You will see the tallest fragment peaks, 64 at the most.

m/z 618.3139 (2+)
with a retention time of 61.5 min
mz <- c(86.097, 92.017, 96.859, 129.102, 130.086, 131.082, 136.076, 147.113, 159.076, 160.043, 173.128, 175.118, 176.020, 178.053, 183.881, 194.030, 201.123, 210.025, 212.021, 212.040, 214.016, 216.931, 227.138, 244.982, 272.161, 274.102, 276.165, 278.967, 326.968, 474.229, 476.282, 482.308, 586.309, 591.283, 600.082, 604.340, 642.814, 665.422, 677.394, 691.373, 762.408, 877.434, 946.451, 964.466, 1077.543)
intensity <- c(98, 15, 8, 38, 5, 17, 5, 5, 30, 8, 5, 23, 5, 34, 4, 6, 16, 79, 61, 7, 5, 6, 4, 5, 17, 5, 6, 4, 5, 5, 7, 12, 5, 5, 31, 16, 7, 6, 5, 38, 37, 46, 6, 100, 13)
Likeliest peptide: SALSDASQSTIR
Confidence: very high
Error: -1.7 ppm
Bond coverage: 8 of 11
Measured neutral mass: 1234.613 Da
Stretches of unproven order: S1-A2, S9-I11
Matched peaks: 175.118 is y1 | 476.282 is y4 | 604.340 is y5 | 691.373 is y6 | 762.408 is y7 | 877.434 is y8 | 964.466 is y9 | 1077.543 is y10 | 159.076 is b2 | 272.161 is b3 | 946.451 is y9-H2O | 474.229 is y9-NH3++ | 131.082 is a2 | 173.128 is int. LS-CO | 201.123 is int. LS | 274.102 is int. SDA | 86.097 is imm. L/I

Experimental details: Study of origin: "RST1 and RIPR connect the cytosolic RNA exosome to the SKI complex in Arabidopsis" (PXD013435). The origin of the sample is Arabidopsis thaliana. Co-immunoprecipitation proteomics in Arabidopsis flower buds to identify partners of the cytosolic RNA exosome. GFP-tagged RST1, RIPR, RRP41, RRP45B/CER7 and RRP45A were used as baits, compared with control IPs (wild type or free GFP with anti-GFP antibodies, and anti-HA IPs). Experimental condition: strain: Col-0; material: flower buds. The digest was prepared with trypsin. Spectra were acquired on Q Exactive.